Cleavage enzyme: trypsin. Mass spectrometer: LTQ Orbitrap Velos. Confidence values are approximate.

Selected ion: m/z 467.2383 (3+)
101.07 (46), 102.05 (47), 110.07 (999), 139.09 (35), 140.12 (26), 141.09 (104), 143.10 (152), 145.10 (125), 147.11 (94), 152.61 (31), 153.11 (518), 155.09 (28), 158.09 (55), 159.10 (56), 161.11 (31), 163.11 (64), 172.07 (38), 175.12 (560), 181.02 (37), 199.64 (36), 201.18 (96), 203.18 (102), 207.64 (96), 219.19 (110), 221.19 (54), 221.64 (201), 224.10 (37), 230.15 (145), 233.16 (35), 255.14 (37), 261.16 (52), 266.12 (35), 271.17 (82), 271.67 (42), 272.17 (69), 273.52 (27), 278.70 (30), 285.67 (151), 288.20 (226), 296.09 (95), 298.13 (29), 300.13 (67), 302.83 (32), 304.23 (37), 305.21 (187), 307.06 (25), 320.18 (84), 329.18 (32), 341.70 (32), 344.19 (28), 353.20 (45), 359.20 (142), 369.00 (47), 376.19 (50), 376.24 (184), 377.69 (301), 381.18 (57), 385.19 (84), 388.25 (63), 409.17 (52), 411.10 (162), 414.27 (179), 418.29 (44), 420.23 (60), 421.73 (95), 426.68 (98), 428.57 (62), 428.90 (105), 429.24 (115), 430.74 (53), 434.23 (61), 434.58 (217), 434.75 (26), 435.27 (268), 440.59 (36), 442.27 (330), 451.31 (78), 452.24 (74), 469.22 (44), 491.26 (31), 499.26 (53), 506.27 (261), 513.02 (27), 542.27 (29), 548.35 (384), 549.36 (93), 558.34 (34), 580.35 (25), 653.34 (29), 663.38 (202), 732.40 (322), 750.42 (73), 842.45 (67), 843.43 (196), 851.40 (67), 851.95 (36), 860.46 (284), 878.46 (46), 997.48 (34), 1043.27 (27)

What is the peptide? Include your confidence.
[+304.2054]-HQS[+79.9663]DLFLR
Probability: 99%

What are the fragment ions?
immonium Q (101.07); immonium H (110.07); y1-NH3 (158.09); y1 (175.12); b1++ (221.64); internal-LF-CO (233.16); internal-LF (261.16); y2-NH3 (271.17); b2++ (285.67); y2 (288.20); cleaved tag (305.21); b3-H3PO4++ (320.18); internal-DLF (376.19); b4-H3PO4++ (377.69); a1 (414.27); b4++ (426.68); y7-H3PO4++ (430.74); b5-H3PO4++ (434.23); precursor-H3PO4+++ (434.58); y3 (435.27); b1 (442.27); y4 (548.35); y5 (663.38); y6-H3PO4 (732.40); y7-H3PO4 (860.46)

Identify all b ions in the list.
b1, b2 and b4.